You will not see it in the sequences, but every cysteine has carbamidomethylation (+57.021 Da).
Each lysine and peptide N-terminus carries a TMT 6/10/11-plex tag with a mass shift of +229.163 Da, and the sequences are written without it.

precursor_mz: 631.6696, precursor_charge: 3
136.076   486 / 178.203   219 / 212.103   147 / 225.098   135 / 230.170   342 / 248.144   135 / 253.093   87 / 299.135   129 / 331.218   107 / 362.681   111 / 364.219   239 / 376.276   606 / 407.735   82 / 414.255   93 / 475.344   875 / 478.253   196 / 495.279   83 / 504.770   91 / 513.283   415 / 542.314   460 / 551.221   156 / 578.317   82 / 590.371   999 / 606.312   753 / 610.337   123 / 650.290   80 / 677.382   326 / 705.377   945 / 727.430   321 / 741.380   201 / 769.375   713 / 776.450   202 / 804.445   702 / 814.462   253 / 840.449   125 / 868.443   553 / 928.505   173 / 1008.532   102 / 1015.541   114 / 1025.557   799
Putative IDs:
- TM[Oxidation]QYVPNSHDVK (prob. 99%)
Modified residues: oxidation on M2
Chemical formula: C77[13C]8H135N19[15N]2O25S
Calculated monoisotopic mass: 1891.9868 Da
Mass error: +0.1 ppm
Share of listed intensity explained: 92%
Marked peaks: immonium Y 136.076, int(PN) 212.103, int(SH) 225.098, tag ion 230.170, int(HD) 253.093, int(PNS) 299.135, b1+ 331.218, y4++ 364.219, y1+ 376.276, y5++ 407.735, b2-CH4SO+ 414.255, y2+ 475.344, b2+ 478.253, y7-NH3++ 504.770, y7++ 513.283, b3-CH4SO+ 542.314, int(PNSHD) 551.221, a3+ 578.317, y3+ 590.371, b3+ 606.312, p-CH4SO+++ 610.337, int(PNSHDV) 650.290, b4-CH4SO+ 705.377, y4+ 727.430, a4+ 741.380, b4+ 769.375, b5-CH4SO+ 804.445, y5+ 814.462, a5+ 840.449, b5+ 868.443, y6+ 928.505, y7-NH3+ 1008.532, b7-CH4SO+ 1015.541, y7+ 1025.557

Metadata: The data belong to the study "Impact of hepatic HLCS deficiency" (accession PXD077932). Species sampled: Mus musculus. Experimental condition: run type: fraction series; material: liver; genotype: Hlcs floxed; time: 24 h fasted; tmt mix: eGFP-injected control and iCre-injected Hlcs liver knockout; fraction: 13. Proteins were proteolysed with trypsin. Tandem mass spectra were obtained on Orbitrap Fusion Lumos by means of HCD fragmentation.